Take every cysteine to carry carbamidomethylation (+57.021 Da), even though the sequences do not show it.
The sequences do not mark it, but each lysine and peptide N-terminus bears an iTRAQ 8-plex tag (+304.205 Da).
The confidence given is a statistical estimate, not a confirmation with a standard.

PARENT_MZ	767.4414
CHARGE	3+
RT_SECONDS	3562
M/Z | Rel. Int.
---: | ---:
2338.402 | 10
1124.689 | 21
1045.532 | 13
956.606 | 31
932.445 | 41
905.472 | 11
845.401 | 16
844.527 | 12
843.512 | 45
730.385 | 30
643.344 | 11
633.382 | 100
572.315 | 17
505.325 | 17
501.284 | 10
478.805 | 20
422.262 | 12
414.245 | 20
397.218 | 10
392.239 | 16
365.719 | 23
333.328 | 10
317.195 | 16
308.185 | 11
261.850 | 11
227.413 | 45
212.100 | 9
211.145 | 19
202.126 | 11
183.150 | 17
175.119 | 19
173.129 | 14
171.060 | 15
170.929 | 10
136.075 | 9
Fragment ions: 175.119 [y1] | 183.150 [int. PL-CO] | 211.145 [int. PL] | 317.195 [y3] | 392.239 [b1] | 397.218 [y4-NH3] | 414.245 [y4] | 501.284 [y5] | 505.325 [b2] | 572.315 [y6] | 633.382 [b3] | 643.344 [y7] | 730.385 [y8] | 843.512 [b5] | 845.401 [y9] | 932.445 [y10] | 956.606 [b6] | 1045.532 [y11] | 1124.689 [b8-H2O]
Candidates:
1. SLQPLLVSLLSDSAASPAAR - confident, 99%
Modifications: only the fixed ones
Elemental formula: C94[13C]7H174N27[15N]O32
Share of listed intensity explained: 67%
Bonds covered: 15 of 19
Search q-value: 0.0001
Measured neutral mass: 2299.302 Da

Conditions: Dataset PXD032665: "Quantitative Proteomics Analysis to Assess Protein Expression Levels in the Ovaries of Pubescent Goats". Organism(s): Capra hircus. Digestion of the proteins employed trypsin. The instrument was Q Exactive HF.